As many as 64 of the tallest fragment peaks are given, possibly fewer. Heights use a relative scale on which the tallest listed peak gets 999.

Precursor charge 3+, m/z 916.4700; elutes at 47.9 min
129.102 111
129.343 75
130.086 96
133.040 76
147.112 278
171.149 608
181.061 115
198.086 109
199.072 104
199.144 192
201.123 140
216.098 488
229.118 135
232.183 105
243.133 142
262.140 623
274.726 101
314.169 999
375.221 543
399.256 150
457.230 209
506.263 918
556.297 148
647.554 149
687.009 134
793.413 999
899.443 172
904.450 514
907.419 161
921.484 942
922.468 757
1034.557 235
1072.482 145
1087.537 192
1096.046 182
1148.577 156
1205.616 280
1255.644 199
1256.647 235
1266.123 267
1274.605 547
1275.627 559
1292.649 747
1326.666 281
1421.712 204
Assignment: (ac)-ILENAQRFNQAQSGNIQSTVMLDK [90%]
Modified residues: acetylation on the N-terminus
Formula: C116H191N35O40S
Matched intensity: 56%
From protein: Signal transducer and activator of transcription 1-alpha/beta (STAT1, P42224)
Position in protein: 115-138
Protein's organism: Homo sapiens
Observed mass: 2746.388 Da
Fragment ions:
y1: 147.112
y2: 262.140
y3: 375.221
y4: 506.263
y7: 793.413
y8: 921.484
y9: 1034.557
y11: 1205.616
y12: 1292.649
b10: 1256.647
y1-H2O: 129.102
y1-NH3: 130.086
y8-NH3: 904.450
y12-NH3: 1275.627
int(QS-H2O): 198.086
int(TV): 201.123
int(QS): 216.098
int(LD): 229.118
int(LE): 243.133

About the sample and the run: Organism of origin: Homo sapiens. The protease used was trypsin. Fragmentation method: HCD.